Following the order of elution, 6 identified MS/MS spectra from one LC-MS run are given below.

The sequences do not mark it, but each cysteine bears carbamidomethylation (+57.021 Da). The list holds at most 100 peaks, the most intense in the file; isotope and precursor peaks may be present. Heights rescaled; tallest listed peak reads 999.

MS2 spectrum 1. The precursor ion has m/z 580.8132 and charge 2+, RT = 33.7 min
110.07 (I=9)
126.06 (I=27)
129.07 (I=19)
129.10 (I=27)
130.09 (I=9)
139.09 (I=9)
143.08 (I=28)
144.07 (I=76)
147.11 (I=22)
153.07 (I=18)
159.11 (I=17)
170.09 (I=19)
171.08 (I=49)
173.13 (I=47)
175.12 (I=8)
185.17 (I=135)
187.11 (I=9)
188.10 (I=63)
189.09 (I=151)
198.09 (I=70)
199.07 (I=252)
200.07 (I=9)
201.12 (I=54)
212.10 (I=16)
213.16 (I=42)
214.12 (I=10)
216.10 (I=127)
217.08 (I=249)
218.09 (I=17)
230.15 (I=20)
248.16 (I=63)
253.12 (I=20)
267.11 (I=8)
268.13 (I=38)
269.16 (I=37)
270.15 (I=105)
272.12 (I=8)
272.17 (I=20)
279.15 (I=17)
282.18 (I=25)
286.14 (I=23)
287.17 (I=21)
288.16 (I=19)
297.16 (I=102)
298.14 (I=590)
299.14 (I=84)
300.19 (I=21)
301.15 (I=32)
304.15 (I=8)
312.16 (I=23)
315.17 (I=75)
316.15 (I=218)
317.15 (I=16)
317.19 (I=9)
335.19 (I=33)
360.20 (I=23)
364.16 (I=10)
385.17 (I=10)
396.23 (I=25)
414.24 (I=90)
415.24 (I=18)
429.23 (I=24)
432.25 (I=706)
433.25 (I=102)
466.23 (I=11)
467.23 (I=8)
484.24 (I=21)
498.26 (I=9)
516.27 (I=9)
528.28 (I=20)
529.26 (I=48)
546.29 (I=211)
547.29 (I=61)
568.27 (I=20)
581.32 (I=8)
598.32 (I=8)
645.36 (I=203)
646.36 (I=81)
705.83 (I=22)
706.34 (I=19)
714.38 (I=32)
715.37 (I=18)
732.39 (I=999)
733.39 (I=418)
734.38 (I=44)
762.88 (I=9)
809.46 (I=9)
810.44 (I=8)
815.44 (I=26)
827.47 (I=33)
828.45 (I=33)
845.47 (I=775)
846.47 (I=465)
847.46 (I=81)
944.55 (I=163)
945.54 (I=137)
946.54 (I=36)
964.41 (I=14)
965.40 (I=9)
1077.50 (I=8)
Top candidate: N[Deamidated]TVISVNPSTK (0.99)
Modified residues: deamidation on N1
Intensity explained: 81%
Order not shown by the fragments: N1-T2
Fragment matches:
| m/z | ion |
|---|---|
| 129.10 | y1-H2O+ |
| 130.09 | y1-NH3+ |
| 147.11 | y1+ |
| 159.11 | internal SV-CO |
| 173.13 | internal TV-CO |
| 185.17 | internal VI-CO |
| 187.11 | internal SV |
| 189.09 | a2+ |
| 199.07 | b2-H2O+ |
| 200.07 | b2-H2O+ isotope |
| 201.12 | internal TV |
| 212.10 | internal NP |
| 213.16 | internal VI |
| 214.12 | internal VN |
| 217.08 | b2+ |
| 218.09 | b2+ isotope |
| 230.15 | y2-H2O+ |
| 248.16 | y2+ |
| 268.13 | internal PST-H2O |
| 282.18 | internal VIS-H2O |
| 286.14 | internal PST |
| 288.16 | a3+ |
| 298.14 | b3-H2O+ |
| 299.14 | b3-H2O+ isotope |
| 300.19 | internal VIS |
| 301.15 | internal SVN |
| 316.15 | b3+ |
| 317.15 | b3+ isotope |
| 317.19 | y3-H2O+ |
| 335.19 | y3+ |
| 414.24 | y4-H2O+ |
| 429.23 | b4+ |
| 432.25 | y4+ |
| 433.25 | y4+ isotope |
| 498.26 | b5-H2O+ |
| 516.27 | b5+ |
| 528.28 | y5-H2O+ |
| 529.26 | y5-NH3+ |
| 546.29 | y5+ |
| 547.29 | y5+ isotope |
| 645.36 | y6+ |
| 646.36 | y6+ isotope |
| 714.38 | y7-H2O+ |
| 732.39 | y7+ |
| 733.39 | y7+ isotope |
| 827.47 | y8-H2O+ |
| 828.45 | y8-NH3+ |
| 845.47 | y8+ |
| 846.47 | y8+ isotope |
| 944.55 | y9+ |

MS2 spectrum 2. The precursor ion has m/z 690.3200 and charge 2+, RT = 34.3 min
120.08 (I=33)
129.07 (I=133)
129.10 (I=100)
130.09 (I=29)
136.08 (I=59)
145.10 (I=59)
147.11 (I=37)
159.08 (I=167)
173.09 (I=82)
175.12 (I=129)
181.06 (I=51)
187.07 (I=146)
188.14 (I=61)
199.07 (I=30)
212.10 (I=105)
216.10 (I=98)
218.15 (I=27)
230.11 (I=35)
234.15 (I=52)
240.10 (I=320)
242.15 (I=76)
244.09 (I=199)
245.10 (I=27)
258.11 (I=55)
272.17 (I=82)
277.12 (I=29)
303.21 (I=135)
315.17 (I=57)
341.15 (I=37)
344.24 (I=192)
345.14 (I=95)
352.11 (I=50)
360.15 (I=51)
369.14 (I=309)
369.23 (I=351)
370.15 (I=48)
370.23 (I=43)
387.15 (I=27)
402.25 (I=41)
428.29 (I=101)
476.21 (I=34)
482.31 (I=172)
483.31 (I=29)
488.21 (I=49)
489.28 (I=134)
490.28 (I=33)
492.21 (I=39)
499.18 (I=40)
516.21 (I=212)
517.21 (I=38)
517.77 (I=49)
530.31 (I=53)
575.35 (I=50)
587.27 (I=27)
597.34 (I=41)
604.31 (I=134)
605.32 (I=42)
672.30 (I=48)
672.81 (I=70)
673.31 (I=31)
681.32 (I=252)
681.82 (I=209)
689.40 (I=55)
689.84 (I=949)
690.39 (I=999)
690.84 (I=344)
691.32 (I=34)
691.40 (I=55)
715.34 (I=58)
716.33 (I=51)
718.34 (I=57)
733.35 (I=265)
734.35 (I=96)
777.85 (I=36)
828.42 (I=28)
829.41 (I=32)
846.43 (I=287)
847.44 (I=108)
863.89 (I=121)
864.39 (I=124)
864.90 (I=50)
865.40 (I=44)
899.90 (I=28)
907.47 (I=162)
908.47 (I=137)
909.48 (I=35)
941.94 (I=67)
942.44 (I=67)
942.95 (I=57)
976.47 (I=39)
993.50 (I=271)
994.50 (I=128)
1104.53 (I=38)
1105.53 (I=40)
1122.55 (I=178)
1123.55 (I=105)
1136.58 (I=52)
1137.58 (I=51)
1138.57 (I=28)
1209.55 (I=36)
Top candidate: [Acetyl]-SQEFLEDADRK (0.90)
Modified residues: acetylation on the N-terminus
Intensity explained: 36%
Order not shown by the fragments: S1-Q2, A8-D9
Fragment matches:
| m/z | ion |
|---|---|
| 120.08 | immonium F |
| 129.10 | y1-H2O+ |
| 130.09 | y1-NH3+ |
| 147.11 | y1+ |
| 230.11 | a2+ |
| 240.10 | b2-H2O+ |
| 258.11 | b2+ |
| 303.21 | y2+ |
| 369.14 | b3-H2O+ |
| 370.15 | b3-H2O+ isotope |
| 387.15 | b3+ |
| 489.28 | y4+ |
| 490.28 | y4+ isotope |
| 516.21 | b4-H2O+ |
| 517.21 | b4-H2O+ isotope |
| 587.27 | y5-NH3+ |
| 604.31 | y5+ |
| 605.32 | y5+ isotope |
| 681.32 | precursor-H2O++ |
| 681.82 | precursor-H2O++ isotope |
| 715.34 | y6-H2O+ |
| 716.33 | y6-NH3+ |
| 733.35 | y6+ |
| 734.35 | y6+ isotope |
| 828.42 | y7-H2O+ |
| 829.41 | y7-NH3+ |
| 846.43 | y7+ |
| 847.44 | y7+ isotope |
| 976.47 | y8-NH3+ |
| 993.50 | y8+ |
| 994.50 | y8+ isotope |
| 1104.53 | y9-H2O+ |
| 1105.53 | y9-H2O+ isotope |
| 1122.55 | y9+ |
| 1123.55 | y9+ isotope |

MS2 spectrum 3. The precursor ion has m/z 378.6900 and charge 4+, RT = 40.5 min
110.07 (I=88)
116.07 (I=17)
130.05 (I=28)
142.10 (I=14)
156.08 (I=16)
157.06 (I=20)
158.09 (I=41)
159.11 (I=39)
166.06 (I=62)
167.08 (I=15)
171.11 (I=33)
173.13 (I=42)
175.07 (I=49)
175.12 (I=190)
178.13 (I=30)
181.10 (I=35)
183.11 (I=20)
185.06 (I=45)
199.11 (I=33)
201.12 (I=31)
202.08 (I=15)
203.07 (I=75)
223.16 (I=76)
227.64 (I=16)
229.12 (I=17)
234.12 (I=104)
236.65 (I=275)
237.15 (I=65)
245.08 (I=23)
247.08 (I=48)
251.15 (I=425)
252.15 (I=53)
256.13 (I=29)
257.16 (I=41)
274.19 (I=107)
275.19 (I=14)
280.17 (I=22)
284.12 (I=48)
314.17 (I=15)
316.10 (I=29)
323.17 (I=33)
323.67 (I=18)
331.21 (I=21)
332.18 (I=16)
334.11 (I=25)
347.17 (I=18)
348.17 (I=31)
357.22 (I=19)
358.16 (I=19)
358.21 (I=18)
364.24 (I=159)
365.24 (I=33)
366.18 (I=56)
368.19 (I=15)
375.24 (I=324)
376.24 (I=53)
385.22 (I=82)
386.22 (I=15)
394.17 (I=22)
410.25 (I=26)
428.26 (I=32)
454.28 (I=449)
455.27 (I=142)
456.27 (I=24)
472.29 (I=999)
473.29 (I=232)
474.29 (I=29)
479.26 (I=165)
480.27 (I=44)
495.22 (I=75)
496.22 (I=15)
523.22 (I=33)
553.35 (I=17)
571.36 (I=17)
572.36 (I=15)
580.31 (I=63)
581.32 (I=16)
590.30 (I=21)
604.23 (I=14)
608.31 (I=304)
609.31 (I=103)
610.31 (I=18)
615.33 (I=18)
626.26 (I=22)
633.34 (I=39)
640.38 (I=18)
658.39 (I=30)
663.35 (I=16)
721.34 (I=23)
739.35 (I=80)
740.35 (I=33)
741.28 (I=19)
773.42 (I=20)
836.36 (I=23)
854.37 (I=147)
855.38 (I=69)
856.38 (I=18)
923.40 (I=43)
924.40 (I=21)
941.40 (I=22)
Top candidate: LHIDEMDSVPTVR (0.90)
Modified residues: none
Intensity explained: 83%
Order not shown by the fragments: L1-H2
Fragment matches:
| m/z | ion |
|---|---|
| 110.07 | immonium H |
| 158.09 | y1-NH3+ |
| 171.11 | internal PT-CO |
| 173.13 | internal TV-CO |
| 175.07 | internal DS-CO |
| 175.12 | y1+ |
| 181.10 | internal PT-H2O |
| 183.11 | internal TV-H2O |
| 185.06 | internal DS-H2O |
| 199.11 | internal PT |
| 201.12 | internal TV |
| 203.07 | internal DS |
| 223.16 | a2+ |
| 227.64 | y4-H2O++ |
| 229.12 | internal ID |
| 236.65 | y4++ |
| 237.15 | y4++ isotope |
| 245.08 | internal DE |
| 247.08 | internal MD |
| 251.15 | b2+ |
| 252.15 | b2+ isotope |
| 257.16 | y2-NH3+ |
| 274.19 | y2+ |
| 275.19 | y2+ isotope |
| 316.10 | internal MDS-H2O |
| 334.11 | internal MDS |
| 357.22 | y3-H2O+ |
| 358.16 | internal IDE |
| 358.21 | y3-NH3+ |
| 364.24 | b3+ |
| 365.24 | b3+ isotope |
| 366.18 | internal HID |
| 375.24 | y3+ |
| 376.24 | y3+ isotope |
| 454.28 | y4-H2O+ |
| 472.29 | y4+ |
| 473.29 | y4+ isotope |
| 474.29 | y4+ 2nd isotope |
| 479.26 | b4+ |
| 480.27 | b4+ isotope |
| 495.22 | internal HIDE |
| 496.22 | internal HIDE isotope |
| 553.35 | y5-H2O+ |
| 571.36 | y5+ |
| 580.31 | a5+ |
| 581.32 | a5+ isotope |
| 590.30 | b5-H2O+ |
| 608.31 | b5+ |
| 609.31 | b5+ isotope |
| 610.31 | b5+ 2nd isotope |
| 640.38 | y6-H2O+ |
| 658.39 | y6+ |
| 721.34 | b6-H2O+ |
| 739.35 | b6+ |
| 740.35 | b6+ isotope |
| 773.42 | y7+ |
| 836.36 | b7-H2O+ |
| 854.37 | b7+ |
| 855.38 | b7+ isotope |
| 856.38 | b7+ 2nd isotope |
| 923.40 | b8-H2O+ |
| 924.40 | b8-H2O+ isotope |
| 941.40 | b8+ |

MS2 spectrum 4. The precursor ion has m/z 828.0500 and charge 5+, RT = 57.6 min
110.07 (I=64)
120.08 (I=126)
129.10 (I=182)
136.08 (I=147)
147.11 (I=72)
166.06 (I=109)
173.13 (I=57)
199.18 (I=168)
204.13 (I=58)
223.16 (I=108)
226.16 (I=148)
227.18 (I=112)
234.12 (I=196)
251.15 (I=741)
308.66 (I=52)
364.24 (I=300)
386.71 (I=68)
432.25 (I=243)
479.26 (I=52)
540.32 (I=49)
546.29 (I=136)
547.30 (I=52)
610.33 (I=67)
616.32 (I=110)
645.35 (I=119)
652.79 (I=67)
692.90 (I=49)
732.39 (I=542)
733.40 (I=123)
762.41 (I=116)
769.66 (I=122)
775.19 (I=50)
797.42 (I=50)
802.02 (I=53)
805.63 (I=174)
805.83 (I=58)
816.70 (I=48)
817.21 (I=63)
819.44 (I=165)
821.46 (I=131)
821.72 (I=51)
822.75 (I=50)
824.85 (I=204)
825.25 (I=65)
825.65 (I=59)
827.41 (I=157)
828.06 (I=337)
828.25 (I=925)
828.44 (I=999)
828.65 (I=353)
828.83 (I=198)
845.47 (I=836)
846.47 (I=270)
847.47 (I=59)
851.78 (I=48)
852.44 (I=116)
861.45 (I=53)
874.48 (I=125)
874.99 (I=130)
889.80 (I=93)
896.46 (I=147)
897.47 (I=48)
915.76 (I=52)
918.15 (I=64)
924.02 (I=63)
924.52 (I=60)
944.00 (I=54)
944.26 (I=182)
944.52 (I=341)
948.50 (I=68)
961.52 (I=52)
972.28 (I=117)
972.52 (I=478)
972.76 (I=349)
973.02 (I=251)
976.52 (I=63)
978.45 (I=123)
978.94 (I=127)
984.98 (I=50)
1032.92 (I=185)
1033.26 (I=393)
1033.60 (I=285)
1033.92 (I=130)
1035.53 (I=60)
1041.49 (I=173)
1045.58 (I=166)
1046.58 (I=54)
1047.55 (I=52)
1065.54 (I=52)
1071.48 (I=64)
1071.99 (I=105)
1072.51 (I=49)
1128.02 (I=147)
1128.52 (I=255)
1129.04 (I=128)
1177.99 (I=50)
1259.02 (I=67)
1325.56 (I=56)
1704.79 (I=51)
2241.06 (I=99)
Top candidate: LHIDEMDSVPTVRQAVKELQVYISPKNTVISVNPSTK (0.90)
Modified residues: none
Intensity explained: 36%
Order not shown by the fragments: L1-H2, E5-V9, P10-V16, K17-Q20, Y22-S24, P25-N27, T28-V29, P34-T36
Fragment matches:
| m/z | ion |
|---|---|
| 110.07 | immonium H |
| 129.10 | y1-H2O+ |
| 136.08 | immonium Y |
| 147.11 | y1+ |
| 223.16 | a2+ |
| 251.15 | b2+ |
| 364.24 | b3+ |
| 432.25 | y4+ |
| 479.26 | b4+ |
| 540.32 | internal PKNTV |
| 546.29 | y5+ |
| 645.35 | y6+ |
| 692.90 | y13++ |
| 732.39 | y7+ |
| 733.40 | y7+ isotope |
| 845.47 | y8+ |
| 846.47 | y8+ isotope |
| 874.48 | y16++ |
| 874.99 | y16++ isotope |
| 896.46 | b16++ |
| 918.15 | b24+++ |
| 924.02 | y17++ |
| 924.52 | y17++ isotope |
| 1032.92 | y28+++ |
| 1033.26 | y28+++ isotope |
| 1033.60 | y28+++ 2nd isotope |
| 1045.58 | y10+ |
| 1046.58 | y10+ isotope |

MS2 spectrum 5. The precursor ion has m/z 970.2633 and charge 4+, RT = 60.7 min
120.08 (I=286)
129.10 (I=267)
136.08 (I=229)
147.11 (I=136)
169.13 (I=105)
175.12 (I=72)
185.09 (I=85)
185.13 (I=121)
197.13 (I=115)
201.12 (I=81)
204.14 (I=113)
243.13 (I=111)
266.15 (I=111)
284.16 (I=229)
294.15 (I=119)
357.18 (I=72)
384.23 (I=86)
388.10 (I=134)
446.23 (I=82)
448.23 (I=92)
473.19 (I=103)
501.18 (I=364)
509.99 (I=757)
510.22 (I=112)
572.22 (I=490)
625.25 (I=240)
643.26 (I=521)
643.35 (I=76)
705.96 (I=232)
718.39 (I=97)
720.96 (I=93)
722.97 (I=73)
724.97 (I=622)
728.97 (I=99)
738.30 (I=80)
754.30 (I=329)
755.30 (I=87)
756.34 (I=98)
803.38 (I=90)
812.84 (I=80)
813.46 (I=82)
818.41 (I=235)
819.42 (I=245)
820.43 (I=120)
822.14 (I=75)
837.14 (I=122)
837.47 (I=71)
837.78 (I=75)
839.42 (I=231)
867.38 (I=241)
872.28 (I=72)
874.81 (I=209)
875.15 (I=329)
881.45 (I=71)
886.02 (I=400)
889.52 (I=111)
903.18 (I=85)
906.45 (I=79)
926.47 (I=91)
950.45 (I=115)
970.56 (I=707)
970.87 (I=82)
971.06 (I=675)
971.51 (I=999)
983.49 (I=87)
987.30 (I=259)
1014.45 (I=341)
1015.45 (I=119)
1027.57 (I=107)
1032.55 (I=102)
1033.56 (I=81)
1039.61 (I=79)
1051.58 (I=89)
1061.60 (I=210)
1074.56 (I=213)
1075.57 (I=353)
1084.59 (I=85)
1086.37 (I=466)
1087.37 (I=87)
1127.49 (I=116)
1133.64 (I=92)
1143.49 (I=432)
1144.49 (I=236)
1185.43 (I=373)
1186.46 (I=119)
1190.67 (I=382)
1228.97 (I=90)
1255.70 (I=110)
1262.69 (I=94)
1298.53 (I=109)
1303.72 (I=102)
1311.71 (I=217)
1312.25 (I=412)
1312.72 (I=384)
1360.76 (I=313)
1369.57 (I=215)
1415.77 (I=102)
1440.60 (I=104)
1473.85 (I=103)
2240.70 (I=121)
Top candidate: VPSVYPLDRLEIELLKGETILENIEFLEDTDM[Oxidation]K (0.99)
Modified residues: oxidation on M32
Intensity explained: 26%
Order not shown by the fragments: V1-P2, V4-P6, L7-R9, L10-T19, L21-N23, T30-D31
Fragment matches:
| m/z | ion |
|---|---|
| 120.08 | immonium F |
| 129.10 | y1-H2O+ |
| 136.08 | immonium Y |
| 147.11 | y1+ |
| 169.13 | a2+ |
| 197.13 | b2+ |
| 266.15 | b3-H2O+ |
| 284.16 | b3+ |
| 294.15 | y2+ |
| 357.18 | internal LEN |
| 446.23 | y4-CH4SO+ |
| 510.22 | y4+ |
| 625.25 | y5+ |
| 643.35 | b6+ |
| 718.39 | b19+++ |
| 754.30 | y6+ |
| 755.30 | y6+ isotope |
| 803.38 | y7-CH4SO+ |
| 867.38 | y7+ |
| 874.81 | b23+++ |
| 875.15 | b23+++ isotope |
| 950.45 | y8-CH4SO+ |
| 1014.45 | y8+ |
| 1015.45 | y8+ isotope |
| 1027.57 | b9+ |
| 1133.64 | b20++ |
| 1143.49 | y9+ |
| 1144.49 | y9+ isotope |
| 1311.71 | b23++ |

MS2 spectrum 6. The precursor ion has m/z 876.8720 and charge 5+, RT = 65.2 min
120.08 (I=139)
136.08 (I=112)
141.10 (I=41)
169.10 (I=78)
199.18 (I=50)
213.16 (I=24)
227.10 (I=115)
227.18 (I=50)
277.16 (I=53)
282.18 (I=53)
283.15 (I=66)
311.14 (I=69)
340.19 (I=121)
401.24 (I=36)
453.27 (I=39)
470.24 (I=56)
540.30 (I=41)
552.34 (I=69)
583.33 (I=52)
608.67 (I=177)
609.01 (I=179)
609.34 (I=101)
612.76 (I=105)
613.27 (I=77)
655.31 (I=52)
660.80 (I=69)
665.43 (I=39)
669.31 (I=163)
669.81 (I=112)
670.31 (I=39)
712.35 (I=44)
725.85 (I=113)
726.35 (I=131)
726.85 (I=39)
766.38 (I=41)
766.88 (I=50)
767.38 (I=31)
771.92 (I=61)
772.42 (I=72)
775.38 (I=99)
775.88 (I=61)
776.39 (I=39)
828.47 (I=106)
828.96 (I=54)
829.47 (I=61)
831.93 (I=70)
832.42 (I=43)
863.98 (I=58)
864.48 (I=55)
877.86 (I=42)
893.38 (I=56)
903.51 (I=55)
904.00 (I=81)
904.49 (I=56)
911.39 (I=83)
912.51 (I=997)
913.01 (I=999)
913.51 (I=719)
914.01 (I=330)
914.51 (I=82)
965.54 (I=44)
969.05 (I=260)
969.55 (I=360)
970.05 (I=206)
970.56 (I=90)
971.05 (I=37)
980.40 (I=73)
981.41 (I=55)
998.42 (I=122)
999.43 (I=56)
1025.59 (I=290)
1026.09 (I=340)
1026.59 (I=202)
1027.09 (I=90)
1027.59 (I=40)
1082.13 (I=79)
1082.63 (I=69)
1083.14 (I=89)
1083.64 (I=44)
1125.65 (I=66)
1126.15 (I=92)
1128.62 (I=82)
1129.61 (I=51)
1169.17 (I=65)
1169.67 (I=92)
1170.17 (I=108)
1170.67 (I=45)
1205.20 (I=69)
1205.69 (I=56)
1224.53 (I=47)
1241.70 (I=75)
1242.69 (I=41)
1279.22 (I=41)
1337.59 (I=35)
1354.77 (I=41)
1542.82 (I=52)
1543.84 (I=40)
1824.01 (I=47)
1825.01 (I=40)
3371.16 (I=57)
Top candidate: ENNKDYFSPELLVLYFASSLIIPAIGMIIYFARKANMK (0.99)
Modified residues: none
Intensity explained: 90%
Order not shown by the fragments: E1-F7, P9-E10, Y15-A17, G26-M27, F31-K38
Fragment matches:
| m/z | ion |
|---|---|
| 120.08 | immonium F |
| 136.08 | immonium Y |
| 141.10 | internal PA-CO |
| 169.10 | internal PA |
| 199.18 | internal LL-CO |
| 213.16 | internal LV |
| 227.10 | internal PE |
| 227.18 | internal LL |
| 277.16 | internal LY |
| 282.18 | internal IPA |
| 283.15 | internal YF-CO |
| 311.14 | internal YF |
| 340.19 | internal PEL |
| 401.24 | internal SSLI |
| 453.27 | internal PELL |
| 470.24 | internal PAIGM |
| 552.34 | internal PELLV |
| 583.33 | internal PAIGMI |
| 608.67 | y16+++ |
| 609.01 | y16+++ isotope |
| 609.34 | y16+++ 2nd isotope |
| 612.76 | b10++ |
| 613.27 | b10++ isotope |
| 660.80 | b11-NH3++ |
| 665.43 | internal PELLVL |
| 669.31 | b11++ |
| 669.81 | b11++ isotope |
| 670.31 | b11++ 2nd isotope |
| 725.85 | b12++ |
| 726.35 | b12++ isotope |
| 726.85 | b12++ 2nd isotope |
| 766.38 | b13-H2O++ |
| 766.88 | b13-NH3++ |
| 767.38 | b13-NH3++ isotope |
| 771.92 | y13++ |
| 772.42 | y13++ isotope |
| 775.38 | b13++ |
| 775.88 | b13++ isotope |
| 776.39 | b13++ 2nd isotope |
| 828.47 | y14++ |
| 831.93 | b14++ |
| 863.98 | y15++ |
| 864.48 | y15++ isotope |
| 893.38 | b7-H2O+ |
| 904.00 | y16-NH3++ |
| 904.49 | y16-NH3++ isotope |
| 911.39 | b7+ |
| 912.51 | y16++ |
| 913.01 | y16++ isotope |
| 913.51 | y16++ 2nd isotope |
| 914.01 | y16++ 3rd isotope |
| 965.54 | y8+ |
| 969.05 | y17++ |
| 969.55 | y17++ isotope |
| 970.05 | y17++ 2nd isotope |
| 980.40 | b8-H2O+ |
| 981.41 | b8-H2O+ isotope |
| 998.42 | b8+ |
| 999.43 | b8+ isotope |
| 1025.59 | y18++ |
| 1026.09 | y18++ isotope |
| 1026.59 | y18++ 2nd isotope |
| 1027.09 | y18++ 3rd isotope |
| 1082.13 | y19++ |
| 1082.63 | y19++ isotope |
| 1125.65 | y20++ |
| 1126.15 | y20++ isotope |
| 1128.62 | y9+ |
| 1169.17 | y21++ |
| 1169.67 | y21++ isotope |
| 1170.17 | y21++ 2nd isotope |
| 1170.67 | y21++ 3rd isotope |
| 1224.53 | b10+ |
| 1241.70 | y10+ |
| 1337.59 | b11+ |
| 1354.77 | y11+ |
| 1542.82 | y13+ |
| 1543.84 | y13+ isotope |
| 1824.01 | y16+ |
| 1825.01 | y16+ isotope |

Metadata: Source organism: Homo sapiens. Digestion of the proteins employed trypsin. For these spectra the fragmentation method was HCD.